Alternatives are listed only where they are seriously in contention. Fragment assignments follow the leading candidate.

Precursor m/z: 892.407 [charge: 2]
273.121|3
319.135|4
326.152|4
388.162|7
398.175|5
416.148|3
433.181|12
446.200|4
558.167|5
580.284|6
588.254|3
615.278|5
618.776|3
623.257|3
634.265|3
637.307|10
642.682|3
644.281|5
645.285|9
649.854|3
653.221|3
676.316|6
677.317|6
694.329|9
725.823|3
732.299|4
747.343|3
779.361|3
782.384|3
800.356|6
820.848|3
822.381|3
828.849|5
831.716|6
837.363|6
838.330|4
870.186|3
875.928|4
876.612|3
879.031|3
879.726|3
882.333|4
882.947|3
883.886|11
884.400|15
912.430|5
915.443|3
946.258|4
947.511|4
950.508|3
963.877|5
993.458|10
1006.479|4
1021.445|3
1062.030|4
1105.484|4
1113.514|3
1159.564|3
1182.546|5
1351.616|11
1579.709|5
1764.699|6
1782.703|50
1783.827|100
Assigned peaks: b3 at 319.135, b4-NH3 at 416.148, b4 at 433.181, y5 at 580.284, y13-H2O^2 at 618.776, y6 at 637.307, b7 at 644.281, y14^2 at 676.316, y7 at 694.329, y8 at 822.381, precursor-NH3^2 at 883.886, y10 at 993.458, y14 at 1351.616, y17 at 1579.709
Candidate: [Carbamidomethyl]-FGGNPGGFGNQGGFGNSR [medium, 75%]
Precursor neutral mass: 1782.799 Da

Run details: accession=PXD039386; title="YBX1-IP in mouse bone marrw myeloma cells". The sample material stems from Mus musculus. Recorded for this sample: material: bone marrow myeloma cells; treatment: immunoprecipitation with anti-YBX1 antibody; extract: YBX1 immunoprecipitate, in-gel trypsin digest. The sample was digested using trypsin. Acquired on Q Exactive HF with CID.